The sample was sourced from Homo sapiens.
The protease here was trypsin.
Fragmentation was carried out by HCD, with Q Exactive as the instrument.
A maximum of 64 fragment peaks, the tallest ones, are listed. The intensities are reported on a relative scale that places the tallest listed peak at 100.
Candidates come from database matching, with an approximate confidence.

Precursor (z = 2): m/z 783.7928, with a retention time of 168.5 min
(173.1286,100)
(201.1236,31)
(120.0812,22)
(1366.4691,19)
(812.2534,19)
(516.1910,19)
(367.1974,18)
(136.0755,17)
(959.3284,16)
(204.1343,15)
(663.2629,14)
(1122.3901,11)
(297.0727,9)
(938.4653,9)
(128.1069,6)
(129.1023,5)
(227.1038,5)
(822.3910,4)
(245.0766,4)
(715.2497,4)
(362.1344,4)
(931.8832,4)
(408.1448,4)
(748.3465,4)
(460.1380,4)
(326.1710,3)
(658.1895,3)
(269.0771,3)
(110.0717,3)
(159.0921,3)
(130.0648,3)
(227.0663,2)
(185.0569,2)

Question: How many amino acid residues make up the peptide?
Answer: It contains 12 residues.

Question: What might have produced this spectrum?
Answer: TVEDYFC(mmts)FC(mmts)YGK
Certainty: near certain, 99%

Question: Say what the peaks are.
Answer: 173.1286 = a2, 201.1236 = b2, 120.0812 = imm(F), 1366.4691 = y10, 812.2534 = y6, 516.1910 = y4, 367.1974 = y3, 136.0755 = imm(Y), 959.3284 = y7, 204.1343 = y2, 663.2629 = y5, 1122.3901 = y8, 297.0727 = int FC(mmts), 129.1023 = y1-H2O, 245.0766 = int ED, 460.1380 = int YFC(mmts), 269.0771 = int FC(mmts)-CO, 227.0663 = int ED-H2O